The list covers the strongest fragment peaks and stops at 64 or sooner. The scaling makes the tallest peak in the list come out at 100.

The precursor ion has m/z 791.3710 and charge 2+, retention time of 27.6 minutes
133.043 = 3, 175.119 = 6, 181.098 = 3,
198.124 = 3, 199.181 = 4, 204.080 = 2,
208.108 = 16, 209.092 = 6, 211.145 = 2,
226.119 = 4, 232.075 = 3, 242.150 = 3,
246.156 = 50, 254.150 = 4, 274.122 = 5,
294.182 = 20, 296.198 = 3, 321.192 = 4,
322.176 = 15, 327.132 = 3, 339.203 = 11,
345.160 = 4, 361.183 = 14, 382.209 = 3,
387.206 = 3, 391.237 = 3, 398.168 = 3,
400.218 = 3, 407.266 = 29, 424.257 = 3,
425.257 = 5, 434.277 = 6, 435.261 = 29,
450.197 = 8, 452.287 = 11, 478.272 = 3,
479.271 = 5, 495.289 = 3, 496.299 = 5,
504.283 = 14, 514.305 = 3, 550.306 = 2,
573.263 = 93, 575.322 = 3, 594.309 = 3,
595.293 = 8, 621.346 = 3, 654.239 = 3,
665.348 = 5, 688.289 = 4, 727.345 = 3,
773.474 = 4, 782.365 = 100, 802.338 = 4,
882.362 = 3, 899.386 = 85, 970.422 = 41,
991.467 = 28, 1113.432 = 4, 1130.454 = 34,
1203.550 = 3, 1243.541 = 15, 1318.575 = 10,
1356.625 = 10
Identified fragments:
175.119 → y(1) +R
246.156 → y(2) +A
361.183 → y(3) +D
573.263 → y(5) +PD
688.289 → y(6) +D
802.338 → y(7) +N
899.386 → y(8) +P
450.197 → y(8)++
970.422 → y(9) +A
1130.454 → y(10) +C[Carbamidomethyl]
1243.541 → y(11) +L
1356.625 → y(12) +I
727.345 → y(13)++ +P
226.119 → b(2) +QP
339.203 → b(3) +I
452.287 → b(4) +L
882.362 → y(8)-NH3
1113.432 → y(10)-NH3
208.108 → b(2)-H2O
209.092 → b(2)-NH3
321.192 → b(3)-H2O
322.176 → b(3)-NH3
434.277 → b(4)-H2O
435.261 → b(4)-NH3
594.309 → b(5)-H2O
595.293 → b(5)-NH3
665.348 → b(6)-H2O
991.467 → b(9)-H2O
1203.550 → b(11)-H2O
1318.575 → b(12)-H2O
198.124 → a(2)
782.365 → p-H2O++
204.080 → C[Carbamidomethyl]A-CO internal
211.145 → PI internal
232.075 → C[Carbamidomethyl]A internal
274.122 → LC[Carbamidomethyl] internal
327.132 → PND internal
345.160 → LC[Carbamidomethyl]A internal
387.206 → ILC[Carbamidomethyl] internal
398.168 → APND internal
654.239 → PNDPDD internal
133.043 → immonium C(cam)
Top candidate: QPILC[Carbamidomethyl]APNDPDDAR [very high]
Matched intensity: 84%; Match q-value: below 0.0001; Neutral mass: 1580.727 Da

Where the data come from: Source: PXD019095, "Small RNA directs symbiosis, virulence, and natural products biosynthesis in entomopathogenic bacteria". The sample was obtained from Photorhabdus laumondii. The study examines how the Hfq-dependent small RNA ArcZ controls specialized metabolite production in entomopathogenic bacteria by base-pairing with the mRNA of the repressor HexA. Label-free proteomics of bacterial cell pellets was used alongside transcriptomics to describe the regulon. The digesting enzyme was trypsin. The mass spectrometer used for acquisition was Q Exactive.